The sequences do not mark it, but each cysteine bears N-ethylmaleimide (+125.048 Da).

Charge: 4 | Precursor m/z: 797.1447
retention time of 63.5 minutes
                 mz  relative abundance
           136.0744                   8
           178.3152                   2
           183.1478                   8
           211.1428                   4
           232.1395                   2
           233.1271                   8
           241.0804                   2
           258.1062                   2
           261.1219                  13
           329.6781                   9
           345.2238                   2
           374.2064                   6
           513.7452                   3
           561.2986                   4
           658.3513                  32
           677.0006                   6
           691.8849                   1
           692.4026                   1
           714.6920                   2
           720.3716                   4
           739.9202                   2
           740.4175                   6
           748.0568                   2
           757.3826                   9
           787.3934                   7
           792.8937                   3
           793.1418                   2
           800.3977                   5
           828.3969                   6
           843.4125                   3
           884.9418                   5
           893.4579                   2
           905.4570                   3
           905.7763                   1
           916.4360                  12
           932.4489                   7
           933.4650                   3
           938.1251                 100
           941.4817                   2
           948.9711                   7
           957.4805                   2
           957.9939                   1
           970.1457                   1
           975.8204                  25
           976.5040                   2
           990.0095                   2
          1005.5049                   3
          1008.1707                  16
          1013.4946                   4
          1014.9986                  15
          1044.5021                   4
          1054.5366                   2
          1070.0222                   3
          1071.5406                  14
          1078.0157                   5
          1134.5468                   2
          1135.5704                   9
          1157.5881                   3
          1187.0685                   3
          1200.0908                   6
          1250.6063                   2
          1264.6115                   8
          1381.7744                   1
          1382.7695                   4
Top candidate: YPIPWRPSTYDRPVGQDLQEEPSEIGR (confident, 99%)
Modifications: none
Calculated monoisotopic mass: 3184.5578 Da
Precursor mass error: -2.5 ppm
Matched intensity: 84%
Bonds covered: 16 of 26
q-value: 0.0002
Precursor neutral mass: 3184.550 Da
Order not fixed by the main ion series: W5-R6, P7-D11, R12-G15, S23-E24, G26-R27
Fragment assignments:
mz,ion
136.0744,Y immonium
183.1478,internal PI-CO
211.1428,internal PI
232.1395,y2
233.1271,a2
258.1062,internal QE
261.1219,b2
329.6781,y6²⁺
345.2238,y3
374.2064,b3
513.7452,y9-H2O²⁺
561.2986,y5
658.3513,y6
677.0006,b17³⁺
714.6920,b18³⁺
757.3826,b19³⁺
787.3934,y7
792.8937,precursor-NH3⁴⁺
793.1418,precursor-NH3⁴⁺ M+1
800.3977,b20³⁺
843.4125,b21³⁺
884.9418,b15-NH3²⁺
893.4579,b15²⁺
905.4570,y16²⁺
905.7763,y23³⁺
916.4360,y8
938.1251,y24³⁺
948.9711,b16-NH3²⁺
957.4805,b16²⁺
975.8204,y25³⁺
1008.1707,y26³⁺
1014.9986,b17²⁺
1044.5021,y9
1071.5406,b18²⁺
1135.5704,b19²⁺
1157.5881,y10
1187.0685,y21²⁺
1200.0908,b20²⁺
1264.6115,b21²⁺

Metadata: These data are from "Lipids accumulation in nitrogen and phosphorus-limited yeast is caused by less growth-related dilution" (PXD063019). Species listed for the study: Yarrowia lipolytica and Rhodotorula toruloides. The sample: strain: IFO0880; material: cells; method: label-free data-dependent acquisition, Orbitrap Fusion Lumos. Digestion was done with trypsin. The data were collected using HCD fragmentation.